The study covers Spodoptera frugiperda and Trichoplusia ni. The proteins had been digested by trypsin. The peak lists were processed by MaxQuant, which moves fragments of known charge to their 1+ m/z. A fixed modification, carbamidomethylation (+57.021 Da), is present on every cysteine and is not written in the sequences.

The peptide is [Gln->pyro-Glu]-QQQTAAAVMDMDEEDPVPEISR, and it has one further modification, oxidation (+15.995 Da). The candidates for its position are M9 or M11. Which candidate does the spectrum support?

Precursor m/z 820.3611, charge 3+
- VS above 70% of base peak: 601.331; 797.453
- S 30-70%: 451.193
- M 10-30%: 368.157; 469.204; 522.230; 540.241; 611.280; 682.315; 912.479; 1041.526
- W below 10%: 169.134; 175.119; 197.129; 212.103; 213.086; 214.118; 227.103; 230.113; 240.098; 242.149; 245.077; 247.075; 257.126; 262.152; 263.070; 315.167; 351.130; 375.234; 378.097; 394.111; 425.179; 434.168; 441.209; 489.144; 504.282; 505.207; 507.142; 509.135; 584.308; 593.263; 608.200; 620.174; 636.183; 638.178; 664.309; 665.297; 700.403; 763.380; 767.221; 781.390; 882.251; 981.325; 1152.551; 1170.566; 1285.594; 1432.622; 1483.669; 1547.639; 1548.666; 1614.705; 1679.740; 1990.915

Answer: M11 ([Gln->pyro-Glu]-QQQTAAAVMDM[Oxidation]DEEDPVPEISR). A fit to y12 at 1432.622 and y13 at 1547.639 is obtained with M11 and not with M9.

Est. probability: 0.98
Fragment annotation:
ion	m/z
y1	175.119
y2	262.152
y3	375.234
y4	504.282
y5	601.331
y6	700.403
y7	797.453
y8	912.479
y9	1041.526
y10	1170.566
y11	1285.594
y12	1432.622
y13	1547.639
b2	240.098
b3	368.157
b4	469.204
b5	540.241
b6	611.280
b7	682.315
b8	781.390
y5-NH3	584.308
y10-H2O	1152.551
y14-CH4SO	1614.705
b3-NH3	351.130
b4-H2O	451.193
b5-H2O	522.230
b6-H2O	593.263
b7-H2O	664.309
b7-NH3	665.297
b8-H2O	763.380
a2	212.103
a4	441.209
int PV-CO	169.134
int PV	197.129
int DP	213.086
int AAA	214.118
int PE	227.103
int QT	230.113
int AAV	242.149
int DE	245.077
int MD	247.075
int QQ	257.126
int DM[Oxidation]	263.070
int TAAA	315.167
int DM[Oxidation]D	378.097
int MDM[Oxidation]	394.111
int DEED	489.144
int DM[Oxidation]DE	507.142
int MDM[Oxidation]D	509.135